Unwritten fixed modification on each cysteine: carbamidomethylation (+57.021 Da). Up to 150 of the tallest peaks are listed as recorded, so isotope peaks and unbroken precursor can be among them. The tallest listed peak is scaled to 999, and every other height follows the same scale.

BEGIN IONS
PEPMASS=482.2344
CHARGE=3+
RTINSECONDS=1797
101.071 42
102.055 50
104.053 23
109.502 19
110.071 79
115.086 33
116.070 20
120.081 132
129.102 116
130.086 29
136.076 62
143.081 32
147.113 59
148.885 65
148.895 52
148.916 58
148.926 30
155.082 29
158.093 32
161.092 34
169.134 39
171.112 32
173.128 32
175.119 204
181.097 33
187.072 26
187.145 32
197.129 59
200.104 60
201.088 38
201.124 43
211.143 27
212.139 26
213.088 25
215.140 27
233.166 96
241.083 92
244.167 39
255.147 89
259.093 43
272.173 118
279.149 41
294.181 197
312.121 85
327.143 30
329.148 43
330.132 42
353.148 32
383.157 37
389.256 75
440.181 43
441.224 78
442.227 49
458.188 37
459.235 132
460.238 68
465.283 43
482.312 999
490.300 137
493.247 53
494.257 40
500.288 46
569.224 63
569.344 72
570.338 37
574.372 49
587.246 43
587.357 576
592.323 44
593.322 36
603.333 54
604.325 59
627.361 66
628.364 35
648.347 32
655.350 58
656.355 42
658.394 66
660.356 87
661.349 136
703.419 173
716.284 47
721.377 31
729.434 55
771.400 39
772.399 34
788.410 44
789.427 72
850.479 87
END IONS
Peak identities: y1 (175.119); y3 (389.256); y4 (490.300); y5 (587.357); y5 2+ (294.181); y6 (658.394); y7 (729.434); y9 2+ (494.257); b2 (259.093); b3 (330.132); b4 (458.188); b5 (587.246); b6 (716.284); y1-NH3 (158.093); y5-H2O (569.344); y5-NH3 (570.338); b2-H2O (241.083); b3-H2O (312.121); b4-H2O (440.181); b5-H2O (569.224); a1 (102.055); int EAQ (329.148); immonium Q (101.071)
Shortlist:
* EEAQEEAAPTLTR (99%)
Modifications: none
Elemental formula: C59H97N17O25
Calculated monoisotopic mass: 1443.6842 Da
Precursor error: -1.9 ppm
Cleavages seen: 10 of 12
Protein: Transmembrane protein (TGME49_311230, A0A125YPQ0)
Position in protein: 4201-4213
Protein's organism: Toxoplasma gondii
Likely also present: RGSASPVQGPFSPR/3 at m/z 481.59, with y2 (272.173); b5 (459.235); y5 (603.333); y6 (660.356); y7 (788.410)

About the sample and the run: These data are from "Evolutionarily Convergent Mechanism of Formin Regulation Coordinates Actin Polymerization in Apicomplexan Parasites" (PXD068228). The sample was obtained from Toxoplasma gondii ME49. Sample details: strain: ME49; extract: in-gel tryptic digest. Digestion enzyme: trypsin. Tandem mass spectra were obtained on Orbitrap Eclipse.